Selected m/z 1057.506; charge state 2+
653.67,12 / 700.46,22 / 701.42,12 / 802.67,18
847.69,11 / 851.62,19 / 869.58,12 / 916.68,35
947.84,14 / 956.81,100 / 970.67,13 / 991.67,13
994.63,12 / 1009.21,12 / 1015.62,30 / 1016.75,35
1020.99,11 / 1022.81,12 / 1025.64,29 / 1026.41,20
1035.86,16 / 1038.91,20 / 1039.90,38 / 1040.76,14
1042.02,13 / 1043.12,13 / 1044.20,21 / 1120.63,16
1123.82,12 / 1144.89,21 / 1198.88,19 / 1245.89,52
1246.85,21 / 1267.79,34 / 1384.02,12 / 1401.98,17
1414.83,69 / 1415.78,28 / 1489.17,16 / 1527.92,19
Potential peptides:
- TYMETSGVTEVNTGVLEQR (very likely)
Share of listed intensity explained: 31% | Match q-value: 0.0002 | Neutral mass: 2112.997 Da | Order not shown by the fragments: T1-T5, G7-V8, T13-R19
Labelled peaks: [(1245.89, "y11"), (916.68, "y8"), (1015.62, "y9"), (1144.89, "y10"), (1246.85, "y11 iso1"), (1198.88, "b11"), (851.62, "b8-H2O"), (802.67, "y7"), (1401.98, "y13"), (1489.17, "y14"), (970.67, "b9"), (1384.02, "y13-H2O"), (869.58, "b8")]

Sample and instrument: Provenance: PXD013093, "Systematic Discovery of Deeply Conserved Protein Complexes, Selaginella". The sample analysed here came from Selaginella moellendorffii. enzyme=trypsin. Data acquired on Orbitrap Fusion Lumos. Fragment masses are of low resolution, good to about 0.5 m/z.